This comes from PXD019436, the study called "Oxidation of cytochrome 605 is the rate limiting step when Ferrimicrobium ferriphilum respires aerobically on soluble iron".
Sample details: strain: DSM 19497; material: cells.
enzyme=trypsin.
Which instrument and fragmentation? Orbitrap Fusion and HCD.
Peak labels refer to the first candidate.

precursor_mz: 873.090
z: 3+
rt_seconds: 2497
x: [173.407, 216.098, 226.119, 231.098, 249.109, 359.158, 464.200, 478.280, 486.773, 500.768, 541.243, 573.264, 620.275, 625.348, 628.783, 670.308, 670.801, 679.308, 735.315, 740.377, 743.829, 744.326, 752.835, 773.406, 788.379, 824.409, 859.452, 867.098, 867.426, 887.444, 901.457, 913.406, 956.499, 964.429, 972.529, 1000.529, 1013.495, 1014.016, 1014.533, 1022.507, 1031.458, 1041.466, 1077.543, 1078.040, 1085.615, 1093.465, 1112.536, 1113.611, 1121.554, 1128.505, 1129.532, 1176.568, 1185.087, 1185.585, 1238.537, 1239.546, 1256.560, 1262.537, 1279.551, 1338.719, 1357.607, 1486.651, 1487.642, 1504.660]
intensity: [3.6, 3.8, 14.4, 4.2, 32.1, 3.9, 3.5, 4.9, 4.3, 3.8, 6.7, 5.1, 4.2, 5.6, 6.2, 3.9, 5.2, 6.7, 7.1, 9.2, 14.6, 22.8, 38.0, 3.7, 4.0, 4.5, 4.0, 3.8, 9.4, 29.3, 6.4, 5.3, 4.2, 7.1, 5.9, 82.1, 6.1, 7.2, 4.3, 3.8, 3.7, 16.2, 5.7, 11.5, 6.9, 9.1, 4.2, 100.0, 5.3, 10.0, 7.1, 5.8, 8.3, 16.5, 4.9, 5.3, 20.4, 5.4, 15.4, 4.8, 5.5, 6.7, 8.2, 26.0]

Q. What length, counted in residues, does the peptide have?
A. It has 21 residues.

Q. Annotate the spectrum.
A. 216.10 [int(QS)], 226.12 [int(PQ)], 231.10 [y2-H2O], 249.11 [y2], 359.16 [y3-H2O], 464.20 [y4], 478.28 [b4], 500.77 [b8++], 541.24 [int(PQWE)], 625.35 [b5], 740.38 [b6], 743.83 [y12-H2O++], 744.33 [y12-NH3++], 752.84 [y12++], 859.45 [a7], 867.10 [precursor-H2O+++], 867.43 [precursor-NH3+++], 887.44 [b7], 964.43 [y8], 972.53 [a8], 1000.53 [b8], 1077.54 [b17++], 1078.04 [b17++ isotope], 1085.62 [a9], 1093.47 [y9], 1112.54 [b18-NH3++], 1113.61 [b9], 1176.57 [b19-NH3++], 1185.09 [b19++], 1185.59 [b19++ isotope], 1279.55 [y10], 1338.72 [b11], 1486.65 [y12-H2O], 1487.64 [y12-NH3], 1504.66 [y12]

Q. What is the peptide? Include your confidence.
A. LVQHFDFLIPQWEKEDQSQTE
Reliability: 0.99

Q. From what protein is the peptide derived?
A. DNA-directed RNA polymerase subunit beta (rpoB, A0A0D8FWV3), residues 213 to 233.

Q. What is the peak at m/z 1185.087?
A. m/z 1185.087 is labelled b19++, which refers to the first 19 residues (LVQHFDFLIPQWEKEDQSQ), charge 2+.

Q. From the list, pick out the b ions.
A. b4, b5, b6, b7, b8, b9, b11, b17 and b19.